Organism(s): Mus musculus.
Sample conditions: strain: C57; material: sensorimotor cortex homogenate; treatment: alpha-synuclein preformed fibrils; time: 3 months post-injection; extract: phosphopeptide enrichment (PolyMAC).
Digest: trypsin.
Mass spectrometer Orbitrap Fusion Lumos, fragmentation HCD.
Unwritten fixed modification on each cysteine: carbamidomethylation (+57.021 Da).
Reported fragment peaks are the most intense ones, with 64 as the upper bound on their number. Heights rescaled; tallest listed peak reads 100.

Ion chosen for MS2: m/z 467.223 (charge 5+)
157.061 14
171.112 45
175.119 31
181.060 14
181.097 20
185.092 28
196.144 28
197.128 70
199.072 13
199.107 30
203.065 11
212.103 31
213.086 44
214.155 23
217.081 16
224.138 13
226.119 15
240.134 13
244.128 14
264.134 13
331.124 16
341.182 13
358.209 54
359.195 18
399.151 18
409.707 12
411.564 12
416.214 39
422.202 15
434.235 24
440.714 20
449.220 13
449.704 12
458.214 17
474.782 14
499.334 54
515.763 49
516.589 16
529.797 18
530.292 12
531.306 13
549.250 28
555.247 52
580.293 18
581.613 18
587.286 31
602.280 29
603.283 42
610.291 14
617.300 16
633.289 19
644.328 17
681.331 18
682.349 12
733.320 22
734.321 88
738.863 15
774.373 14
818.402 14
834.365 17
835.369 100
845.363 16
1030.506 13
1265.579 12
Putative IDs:
  QIESDPDADKSTLNHADHPNK [90%]
Mods: none; Theoretical neutral mass: 2331.0727 Da; Cleavages seen: 8 of 20; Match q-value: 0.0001; Protein: EH domain-binding protein 1 (Ehbp1, Q69ZW3); Residues: 787-807; Taxon: Mus musculus; Measured neutral mass: 2331.079 Da
Fragment matches: 358.209 (y3 +PNK), 610.291 (y5 +DH), 681.331 (y6 +A), 818.402 (y7 +H), 409.707 (y7 2+), 617.300 (y11 2+), 738.863 (y13 2+ +DK), 774.373 (y14 2+ +A), 516.589 (y14 3+), 587.286 (y16 3+ +PD), 244.128 (y2-NH3), 341.182 (y3-NH3), 458.214 (y8-NH3 2+), 224.138 (b2-H2O), 555.247 (b5-H2O), 214.155 (a2), 399.151 (DPDA internal), 416.214 (STLN internal)